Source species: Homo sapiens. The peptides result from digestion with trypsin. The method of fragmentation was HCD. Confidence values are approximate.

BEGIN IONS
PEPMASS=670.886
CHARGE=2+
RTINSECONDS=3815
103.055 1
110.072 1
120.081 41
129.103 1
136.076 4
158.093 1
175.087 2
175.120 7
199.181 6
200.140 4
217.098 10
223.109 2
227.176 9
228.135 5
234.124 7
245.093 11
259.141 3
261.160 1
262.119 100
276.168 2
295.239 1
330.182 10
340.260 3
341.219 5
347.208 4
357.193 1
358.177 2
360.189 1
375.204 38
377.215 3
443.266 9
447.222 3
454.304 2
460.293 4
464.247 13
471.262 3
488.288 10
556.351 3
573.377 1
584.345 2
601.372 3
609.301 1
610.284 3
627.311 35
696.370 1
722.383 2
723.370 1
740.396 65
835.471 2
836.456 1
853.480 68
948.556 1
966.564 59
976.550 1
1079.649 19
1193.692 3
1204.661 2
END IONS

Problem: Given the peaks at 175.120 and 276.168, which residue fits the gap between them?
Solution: The match is threonine (T): gap 101.048, residue mass 101.048.

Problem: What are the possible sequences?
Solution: FNILILYSTTR
Certainty: firm, 99%

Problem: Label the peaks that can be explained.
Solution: y1 at 175.120, y2 at 276.168, y3 at 377.215, y4 at 464.247, y5 at 627.311, y6 at 740.396, y7 at 853.480, y8 at 966.564, y9 at 1079.649, y10 at 1193.692, b2 at 262.119, b3 at 375.204, b4 at 488.288, b5 at 601.372, y1-NH3 at 158.093, y2-NH3 at 259.141, y3-NH3 at 360.189, y4-NH3 at 447.222, y5-H2O at 609.301, y5-NH3 at 610.284, y6-H2O at 722.383, y6-NH3 at 723.370, y7-H2O at 835.471, y7-NH3 at 836.456, y8-H2O at 948.556, b2-NH3 at 245.093, b3-H2O at 357.193, b3-NH3 at 358.177, b4-NH3 at 471.262, b5-NH3 at 584.345, a2 at 234.124, a3 at 347.208, a4 at 460.293, a5 at 573.377, internal IL-CO at 199.181, internal NI-CO at 200.140, internal IL at 227.176, internal NI at 228.135, internal ILI at 340.260, internal NIL at 341.219, internal NILI at 454.304, immonium F at 120.081, immonium Y at 136.076

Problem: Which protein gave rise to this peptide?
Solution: F-box only protein 4 (FBXO4, Q9UKT5), residues 231 to 241.

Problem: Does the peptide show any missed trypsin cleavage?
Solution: Count: 0.

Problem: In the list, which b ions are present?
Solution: b2, b3, b4 and b5.